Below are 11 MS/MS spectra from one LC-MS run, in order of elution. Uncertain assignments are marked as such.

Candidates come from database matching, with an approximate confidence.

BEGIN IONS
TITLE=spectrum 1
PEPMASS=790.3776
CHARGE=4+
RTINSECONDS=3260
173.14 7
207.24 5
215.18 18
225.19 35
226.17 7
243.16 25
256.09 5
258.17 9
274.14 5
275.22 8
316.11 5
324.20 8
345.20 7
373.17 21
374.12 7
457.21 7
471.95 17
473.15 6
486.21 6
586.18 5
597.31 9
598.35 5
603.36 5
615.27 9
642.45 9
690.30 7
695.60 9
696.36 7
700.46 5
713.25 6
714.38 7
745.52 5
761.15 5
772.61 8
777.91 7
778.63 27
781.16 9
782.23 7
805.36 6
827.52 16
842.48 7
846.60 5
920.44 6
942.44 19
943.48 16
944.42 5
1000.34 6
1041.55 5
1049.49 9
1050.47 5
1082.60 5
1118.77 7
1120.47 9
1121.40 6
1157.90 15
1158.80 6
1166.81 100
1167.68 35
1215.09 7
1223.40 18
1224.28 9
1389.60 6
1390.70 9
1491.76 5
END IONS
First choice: [+42.0106]-VTVDTGVIPASEEKAETPTAAEDDNEGDKK 35%
Peak labels:
y2 275.22
y6 690.30
y7 805.36
y8 920.44
y9 1049.49
y10 1120.47
y13 1389.60
y13 2+ 695.60
y22 2+ 1166.81
y23 2+ 1223.40
b2 243.16
b4 457.21
b6 615.27
b7 714.38
b8 827.52
y2-NH3 258.17
y3-NH3 373.17
b2-H2O 225.19
b3-H2O 324.20
b6-H2O 597.31
a2 215.18
y3-NH3 isotope 374.12
y9 isotope 1050.47
y10 isotope 1121.40

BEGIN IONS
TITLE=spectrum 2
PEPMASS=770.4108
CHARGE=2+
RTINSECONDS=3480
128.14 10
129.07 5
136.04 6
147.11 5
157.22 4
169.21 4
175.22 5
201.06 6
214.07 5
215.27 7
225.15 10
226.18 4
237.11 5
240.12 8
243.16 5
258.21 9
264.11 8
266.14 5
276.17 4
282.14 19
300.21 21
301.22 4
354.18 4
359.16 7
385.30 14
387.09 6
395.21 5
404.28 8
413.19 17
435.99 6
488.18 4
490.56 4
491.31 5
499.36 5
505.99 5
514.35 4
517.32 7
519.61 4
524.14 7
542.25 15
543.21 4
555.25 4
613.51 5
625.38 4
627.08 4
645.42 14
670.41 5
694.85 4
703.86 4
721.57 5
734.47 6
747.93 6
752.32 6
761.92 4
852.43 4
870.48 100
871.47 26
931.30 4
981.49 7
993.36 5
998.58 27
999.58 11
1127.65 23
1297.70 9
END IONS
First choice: [+42.0106]-LSGLEQPQGALQTR 80%
Peak labels:
y1 175.22
y2 276.17
y3 404.28
y4 517.32
y6 645.42
y8 870.48
y9 998.58
y10 1127.65
y12 1297.70
b2 243.16
b3 300.21
b4 413.19
b5 542.25
b6 670.41
y1-H2O 157.22
y2-H2O 258.21
y4-H2O 499.36
y8-H2O 852.43
y9-NH3 981.49
b2-H2O 225.15
b3-H2O 282.14
b4-H2O 395.21
a1 128.14
a2 215.27
a4 385.30
a5 514.35
b5 isotope 543.21
y8 isotope 871.47
y9 isotope 999.58

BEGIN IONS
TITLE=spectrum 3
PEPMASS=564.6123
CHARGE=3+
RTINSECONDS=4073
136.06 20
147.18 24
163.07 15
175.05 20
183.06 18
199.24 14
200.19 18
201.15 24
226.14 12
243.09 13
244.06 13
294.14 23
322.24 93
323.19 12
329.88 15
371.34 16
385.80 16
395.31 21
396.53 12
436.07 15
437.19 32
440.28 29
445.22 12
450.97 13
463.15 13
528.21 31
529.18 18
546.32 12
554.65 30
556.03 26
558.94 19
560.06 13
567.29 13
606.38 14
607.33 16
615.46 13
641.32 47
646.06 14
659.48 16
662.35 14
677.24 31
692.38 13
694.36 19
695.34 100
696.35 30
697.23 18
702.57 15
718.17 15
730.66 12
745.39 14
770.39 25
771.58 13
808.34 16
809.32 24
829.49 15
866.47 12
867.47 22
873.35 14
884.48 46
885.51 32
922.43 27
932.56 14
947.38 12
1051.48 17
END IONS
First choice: [+42.0106]-KAGTQIENIEEDFR 35%
Peak labels:
y1 175.05
y2 322.24
y3 437.19
y5 695.34
y6 808.34
y7 922.43
y8 1051.48
b5 528.21
b6 641.32
b7 770.39
b7 2+ 385.80
b8 884.48
b8-H2O 866.47
prec-H2O 3+ 558.94
y5 isotope 696.35
b7 isotope 771.58
b8 isotope 885.51

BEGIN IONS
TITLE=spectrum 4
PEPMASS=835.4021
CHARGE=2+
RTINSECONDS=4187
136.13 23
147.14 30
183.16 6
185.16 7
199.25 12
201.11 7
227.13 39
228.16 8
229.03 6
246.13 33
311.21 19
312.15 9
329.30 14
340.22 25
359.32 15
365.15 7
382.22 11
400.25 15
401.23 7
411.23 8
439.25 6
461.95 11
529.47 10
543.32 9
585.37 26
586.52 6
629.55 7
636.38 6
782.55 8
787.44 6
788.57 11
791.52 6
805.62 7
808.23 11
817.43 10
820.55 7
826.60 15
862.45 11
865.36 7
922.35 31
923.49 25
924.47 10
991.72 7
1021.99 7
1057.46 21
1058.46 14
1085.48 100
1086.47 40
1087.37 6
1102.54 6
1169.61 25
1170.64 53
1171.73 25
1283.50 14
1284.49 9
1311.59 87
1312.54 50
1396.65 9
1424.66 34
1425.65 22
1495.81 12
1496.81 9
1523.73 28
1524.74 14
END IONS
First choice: RGEAGWEGGYPEIVK, carrying a sodium ion in place of a proton (+21.982 Da) at an undetermined site 90%
Peak labels:
y1 147.14
y2 246.13
y3 359.32
y5 585.37
y7 805.62
y8 862.45
y9 991.72
b3 365.15
b7 808.23
b8 865.36
b9 922.35
b9 2+ 461.95
b10 1085.48
b10 2+ 543.32
b12 1311.59
b13 1424.66
b14 1523.73
y7-H2O 787.44
a10 1057.46
a13 1396.65
y14-H2O or a14 1495.81
prec-H2O 2+ 826.60
immonium Y 136.13
y5 isotope 586.52
b10 isotope 1086.47
b12 isotope 1312.54
b13 isotope 1425.65
b14 isotope 1524.74

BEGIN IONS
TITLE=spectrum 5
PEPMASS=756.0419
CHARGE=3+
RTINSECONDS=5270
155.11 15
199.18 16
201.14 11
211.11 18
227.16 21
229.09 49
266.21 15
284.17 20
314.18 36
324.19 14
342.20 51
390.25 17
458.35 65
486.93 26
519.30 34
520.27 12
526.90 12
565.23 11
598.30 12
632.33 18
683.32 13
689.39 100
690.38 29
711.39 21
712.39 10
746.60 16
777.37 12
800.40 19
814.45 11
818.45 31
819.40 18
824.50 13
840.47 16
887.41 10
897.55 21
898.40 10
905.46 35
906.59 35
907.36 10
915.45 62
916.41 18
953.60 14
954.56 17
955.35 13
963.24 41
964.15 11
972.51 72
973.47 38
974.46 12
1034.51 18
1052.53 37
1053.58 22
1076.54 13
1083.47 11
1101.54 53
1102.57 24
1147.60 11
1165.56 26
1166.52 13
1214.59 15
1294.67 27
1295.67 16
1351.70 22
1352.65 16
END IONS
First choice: [+42.0106]-EGILGQHQFLEGPEGIENTR 50%
Peak labels:
y3 390.25
y4 519.30
y5 632.33
y6 689.39
y7 818.45
y8 915.45
y8 2+ 458.35
y9 972.51
y9 2+ 486.93
y10 1101.54
y11 1214.59
y16 2+ 906.59
y17 2+ 963.24
b2 229.09
b3 342.20
b7 777.37
b8 905.46
b9 1052.53
b9 2+ 526.90
b10 1165.56
b11 1294.67
b12 1351.70
y7-H2O 800.40
b2-H2O 211.11
b3-H2O 324.19
b8-H2O 887.41
b9-H2O 1034.51
b10-H2O 1147.60
a2 201.14
a3 314.18
y16-H2O 2+ or y8-H2O 897.55
y4 isotope 520.27
y6 isotope 690.38
y7 isotope 819.40
y8 isotope 916.41
y9 isotope 973.47
b9 isotope 1053.58
y10 isotope 1102.57
b10 isotope 1166.52
b11 isotope 1295.67
b12 isotope 1352.65

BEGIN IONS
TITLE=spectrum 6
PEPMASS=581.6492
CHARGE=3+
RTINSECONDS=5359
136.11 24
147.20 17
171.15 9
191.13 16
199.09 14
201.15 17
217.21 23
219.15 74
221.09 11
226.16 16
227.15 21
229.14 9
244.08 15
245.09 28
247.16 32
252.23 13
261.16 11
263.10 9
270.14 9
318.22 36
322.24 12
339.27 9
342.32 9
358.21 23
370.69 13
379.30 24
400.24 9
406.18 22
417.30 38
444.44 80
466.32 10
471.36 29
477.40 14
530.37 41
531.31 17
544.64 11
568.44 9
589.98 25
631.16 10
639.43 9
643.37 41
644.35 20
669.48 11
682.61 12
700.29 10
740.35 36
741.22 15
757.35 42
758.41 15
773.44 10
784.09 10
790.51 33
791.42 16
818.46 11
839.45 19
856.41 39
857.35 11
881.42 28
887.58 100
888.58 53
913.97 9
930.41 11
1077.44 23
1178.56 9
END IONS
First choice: [+42.0106]-VKEDENVPFLLVGNK 65%
Peak labels:
y1 147.20
y2 261.16
y3 318.22
y4 417.30
y5 530.37
y7 790.51
y8 887.58
y8 2+ 444.44
b2 270.14
b6 757.35
b6 2+ 379.30
b7 856.41
b8 2+ 477.40
y4-NH3 400.24
b2-H2O 252.23
b6-NH3 740.35
b5 2+ or y6 2+ 322.24
b5 or y6 643.37
y5 isotope 531.31
b6-NH3 isotope 741.22
b6 isotope 758.41
y7 isotope 791.42
b7 isotope 857.35
y8 isotope 888.58

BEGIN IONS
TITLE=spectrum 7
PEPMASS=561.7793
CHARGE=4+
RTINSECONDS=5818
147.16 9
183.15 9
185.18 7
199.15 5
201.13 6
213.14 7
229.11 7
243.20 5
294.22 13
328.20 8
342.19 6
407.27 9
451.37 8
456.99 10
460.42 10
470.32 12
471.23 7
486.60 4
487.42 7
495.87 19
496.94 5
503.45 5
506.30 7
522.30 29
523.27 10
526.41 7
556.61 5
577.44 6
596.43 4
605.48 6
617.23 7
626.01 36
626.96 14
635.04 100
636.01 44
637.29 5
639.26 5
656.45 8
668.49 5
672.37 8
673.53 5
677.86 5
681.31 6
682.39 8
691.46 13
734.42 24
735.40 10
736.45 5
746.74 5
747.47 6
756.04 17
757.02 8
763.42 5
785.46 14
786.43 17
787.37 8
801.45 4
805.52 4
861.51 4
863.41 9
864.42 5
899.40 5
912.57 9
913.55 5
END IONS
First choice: [+42.0106]-NTHATTHNAYDLEVIDIFK 55%
Peak labels:
y1 147.16
y2 294.22
y3 407.27
y4 522.30
y6 734.42
y7 863.41
b8 2+ 460.42
b9 2+ 495.87
b10 2+ 577.44
b11 2+ 635.04
b12 2+ 691.46
b13 2+ 756.04
b11-H2O 2+ 626.01
b12-H2O 2+ 682.39
y4 isotope 523.27
y6 isotope 735.40
y7 isotope 864.42

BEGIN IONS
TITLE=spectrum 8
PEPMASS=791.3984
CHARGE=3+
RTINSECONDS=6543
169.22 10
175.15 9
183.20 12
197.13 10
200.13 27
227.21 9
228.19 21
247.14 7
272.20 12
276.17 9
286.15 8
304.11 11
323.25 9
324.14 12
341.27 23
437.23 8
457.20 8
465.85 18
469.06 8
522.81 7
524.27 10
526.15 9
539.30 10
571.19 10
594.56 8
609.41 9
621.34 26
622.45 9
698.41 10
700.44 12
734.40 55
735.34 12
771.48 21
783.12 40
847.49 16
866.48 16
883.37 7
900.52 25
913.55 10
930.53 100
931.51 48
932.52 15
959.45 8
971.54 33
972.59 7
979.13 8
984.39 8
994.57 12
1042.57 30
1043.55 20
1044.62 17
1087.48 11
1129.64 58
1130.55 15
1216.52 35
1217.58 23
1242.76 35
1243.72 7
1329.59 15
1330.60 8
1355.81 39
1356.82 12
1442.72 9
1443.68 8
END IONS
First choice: [+42.0106]-NFAADHFNQEILPVFLNANR 75%
Peak labels:
y1 175.15
y6 734.40
y8 930.53
y8 2+ 465.85
b2 304.11
b8 959.45
b9 1087.48
b10 1216.52
b11 1329.59
b12 1442.72
b18 2+ 1042.57
y4-NH3 457.20
y8-NH3 913.55
b2-H2O 286.15
a2 276.17
b6 or y12-H2O 2+ 698.41
y6 isotope 735.34
y8 isotope 931.51
b10 isotope 1217.58
b11 isotope 1330.60
b12 isotope 1443.68

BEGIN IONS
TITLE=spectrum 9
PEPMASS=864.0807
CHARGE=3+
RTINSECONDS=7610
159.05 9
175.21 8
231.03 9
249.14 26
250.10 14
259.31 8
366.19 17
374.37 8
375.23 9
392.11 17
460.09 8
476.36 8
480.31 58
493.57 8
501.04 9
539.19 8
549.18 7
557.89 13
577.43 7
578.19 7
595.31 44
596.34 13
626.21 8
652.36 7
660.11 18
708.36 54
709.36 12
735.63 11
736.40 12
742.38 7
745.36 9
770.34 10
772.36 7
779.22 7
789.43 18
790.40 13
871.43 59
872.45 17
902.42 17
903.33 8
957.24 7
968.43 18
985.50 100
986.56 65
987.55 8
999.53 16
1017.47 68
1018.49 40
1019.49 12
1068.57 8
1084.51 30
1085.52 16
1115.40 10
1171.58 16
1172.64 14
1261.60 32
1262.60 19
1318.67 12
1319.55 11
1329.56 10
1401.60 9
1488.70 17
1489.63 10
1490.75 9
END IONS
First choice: [+42.0106]-SFDFIHLDPFGTSVNYLDSAFR 55%
Peak labels:
y1 175.21
y4 480.31
y5 595.31
y6 708.36
y7 871.43
y8 985.50
y8 2+ 493.57
y9 1084.51
y10 1171.58
y12 1329.56
b3 392.11
b4 539.19
b5 652.36
b6 789.43
b7 902.42
b8 1017.47
b9 2+ 557.89
b10 1261.60
b11 1318.67
b11 2+ 660.11
y3-H2O 375.23
y5-NH3 578.19
y8-NH3 968.43
b8-H2O 999.53
b13-H2O 1488.70
a2 249.14
y5 isotope 596.34
y6 isotope 709.36
y7 isotope 872.45
b7 isotope 903.33
y8 isotope 986.56
b8 isotope 1018.49
y9 isotope 1085.52
y10 isotope 1172.64
b10 isotope 1262.60
b11 isotope 1319.55
b13-H2O isotope 1489.63

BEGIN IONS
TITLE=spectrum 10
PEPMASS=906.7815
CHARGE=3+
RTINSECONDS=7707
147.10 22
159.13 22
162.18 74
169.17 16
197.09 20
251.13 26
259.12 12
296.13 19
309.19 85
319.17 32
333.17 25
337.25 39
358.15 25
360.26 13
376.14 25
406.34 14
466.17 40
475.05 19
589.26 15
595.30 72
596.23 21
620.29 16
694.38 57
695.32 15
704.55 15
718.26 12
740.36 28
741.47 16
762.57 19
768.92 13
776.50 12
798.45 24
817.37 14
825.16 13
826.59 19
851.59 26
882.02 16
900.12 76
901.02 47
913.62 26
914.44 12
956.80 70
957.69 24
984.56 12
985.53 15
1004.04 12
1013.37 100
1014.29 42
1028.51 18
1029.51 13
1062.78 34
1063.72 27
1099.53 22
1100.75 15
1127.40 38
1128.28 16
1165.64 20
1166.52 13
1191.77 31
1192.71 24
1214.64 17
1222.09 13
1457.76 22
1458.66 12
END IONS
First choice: [+42.0106]-FFEEVLLFEDELHDHGVSSLSVK 85%
Bond coverage: 17 of 22
Peak labels:
y1 147.10
y3 333.17
y6 620.29
y7 2+ 360.26
y8 776.50
y9 913.62
y10 1028.51
y11 1165.64
y13 2+ 704.55
y15 2+ 826.59
y16 2+ 900.12
y17 2+ 956.80
y18 2+ 1013.37
y19 2+ 1062.78
y20 2+ 1127.40
y21 2+ 1191.77
b2 337.25
b2 2+ 169.17
b3 466.17
b4 595.30
b5 694.38
b21 3+ 825.16
y18-H2O 2+ 1004.04
b2-H2O 319.17
a1 162.18
a2 309.19
b4 isotope 596.23
b5 isotope 695.32
y9 isotope 914.44
y10 isotope 1029.51
y11 isotope 1166.52

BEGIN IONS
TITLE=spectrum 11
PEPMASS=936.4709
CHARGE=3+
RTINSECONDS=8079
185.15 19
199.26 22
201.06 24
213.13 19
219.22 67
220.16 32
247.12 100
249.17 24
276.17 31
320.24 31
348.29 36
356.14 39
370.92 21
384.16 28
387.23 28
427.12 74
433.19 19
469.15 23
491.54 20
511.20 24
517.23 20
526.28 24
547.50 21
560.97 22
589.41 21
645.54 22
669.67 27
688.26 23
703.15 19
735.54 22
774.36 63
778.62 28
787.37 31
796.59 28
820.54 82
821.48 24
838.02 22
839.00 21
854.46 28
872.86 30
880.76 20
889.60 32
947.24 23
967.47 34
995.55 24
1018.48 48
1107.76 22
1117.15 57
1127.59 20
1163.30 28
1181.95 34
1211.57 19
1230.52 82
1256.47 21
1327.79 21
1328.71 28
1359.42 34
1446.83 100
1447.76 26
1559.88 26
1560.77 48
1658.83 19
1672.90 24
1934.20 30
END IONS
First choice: VFTPEEAVNFILSC[+125.0477]LEDEKIQTR via the M+1 peak 99%
Bond coverage: 14 of 22
Peak labels:
y2 276.17
y4 517.23
y7 889.60
y8 1018.48
y10 1359.42
y11 1446.83
y12 1559.88
y13 1672.90
y15 1934.20
y15 2+ 967.47
y18 2+ 1117.15
y19 2+ 1181.95
y20 2+ 1230.52
y20 3+ 820.54
y21 3+ 854.46
b2 247.12
b3 348.29
b6 703.15
y3-NH3 387.23
a2 219.22
a3 320.24
y5 or y15 3+ 645.54
y6 or b7 774.36

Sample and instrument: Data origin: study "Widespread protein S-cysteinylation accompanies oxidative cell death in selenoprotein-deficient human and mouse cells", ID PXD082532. The study covers Homo sapiens and Mus musculus. In situ TCA precipitation, lysis with NEM thiol blocking, acetone re-precipitation, in-gel trypsin digestion; C18 nanoLC 130-min gradient, Orbitrap Fusion Lumos with FAIMS (-40/-55/-70 V), DDA with HCD and ion-trap MS2. Sample details: extract: in-gel tryptic digest. Proteolysis: trypsin. Tandem mass spectra were obtained on Orbitrap Fusion Lumos by means of HCD fragmentation. Expect fragment mass errors of up to 0.5 m/z.